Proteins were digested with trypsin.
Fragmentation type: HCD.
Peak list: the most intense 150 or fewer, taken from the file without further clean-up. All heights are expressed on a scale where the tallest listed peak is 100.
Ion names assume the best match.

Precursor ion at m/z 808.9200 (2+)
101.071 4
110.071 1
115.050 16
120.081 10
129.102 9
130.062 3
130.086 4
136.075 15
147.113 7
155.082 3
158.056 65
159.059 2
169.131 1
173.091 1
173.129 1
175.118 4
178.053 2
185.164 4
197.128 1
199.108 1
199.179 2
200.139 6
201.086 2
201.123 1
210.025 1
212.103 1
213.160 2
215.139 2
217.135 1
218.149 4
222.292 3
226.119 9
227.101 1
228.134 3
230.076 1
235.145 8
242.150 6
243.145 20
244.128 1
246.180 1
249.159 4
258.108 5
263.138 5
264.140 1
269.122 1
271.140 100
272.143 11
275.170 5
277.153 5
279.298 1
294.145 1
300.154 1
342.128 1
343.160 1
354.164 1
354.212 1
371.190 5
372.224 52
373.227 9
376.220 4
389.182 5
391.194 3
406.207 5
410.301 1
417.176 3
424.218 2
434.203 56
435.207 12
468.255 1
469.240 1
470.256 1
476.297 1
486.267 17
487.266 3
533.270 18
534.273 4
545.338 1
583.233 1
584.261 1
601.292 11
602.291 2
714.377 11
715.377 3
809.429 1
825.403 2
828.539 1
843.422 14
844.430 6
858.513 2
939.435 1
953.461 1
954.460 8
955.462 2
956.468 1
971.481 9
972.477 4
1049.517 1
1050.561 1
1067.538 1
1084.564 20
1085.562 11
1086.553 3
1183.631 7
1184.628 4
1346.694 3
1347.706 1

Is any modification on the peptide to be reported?
Yes. Mods: carbamylation on the N-terminus.

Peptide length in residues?
Residues: 14.

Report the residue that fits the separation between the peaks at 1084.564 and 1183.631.
Between the peaks lies a gap of 99.067, matching valine (V), for which the residue mass is 99.068.

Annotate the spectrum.
101.071  imm. Q
129.102  y1-H2O
130.062  a1
130.086  y1-NH3
136.075  imm. Y
147.113  y1
155.082  internal PG
158.056  b1
159.059  b1 isotope
185.164  internal VL-CO
200.139  y2-H2O
201.123  y2-NH3
212.103  internal NP
213.160  internal VL
218.149  y2
226.119  internal PGA
230.076  internal DN
235.145  internal YV-CO
242.150  internal LQ
243.145  a2
249.159  internal IY-CO
258.108  internal QE
263.138  internal YV
264.140  internal YV isotope
269.122  internal NPG
271.140  b2
272.143  b2 isotope
275.170  y3
277.153  internal IY
343.160  internal LDN
354.212  y4-H2O
371.190  internal LQE
372.224  y4
373.227  y4 isotope
376.220  internal IYV
406.207  a3
417.176  b3-NH3
434.203  b3
435.207  b3 isotope
469.240  y5-NH3
486.267  y5
487.266  y5 isotope
533.270  b4
534.273  b4 isotope
601.292  y6
602.291  y6 isotope
714.377  y7
715.377  y7 isotope
825.403  y8-H2O
843.422  y8
844.430  y8 isotope
953.461  y9-H2O
954.460  y9-NH3
955.462  y9-NH3 isotope
956.468  y9-NH3 2nd isotope
971.481  y9
972.477  y9 isotope
1067.538  y10-NH3
1084.564  y10
1085.562  y10 isotope
1183.631  y11
1184.628  y11 isotope
1346.694  y12
1347.706  y12 isotope

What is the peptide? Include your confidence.
(+43.01)-NIYVLQELDNPGAK
Assignment confidence: 99%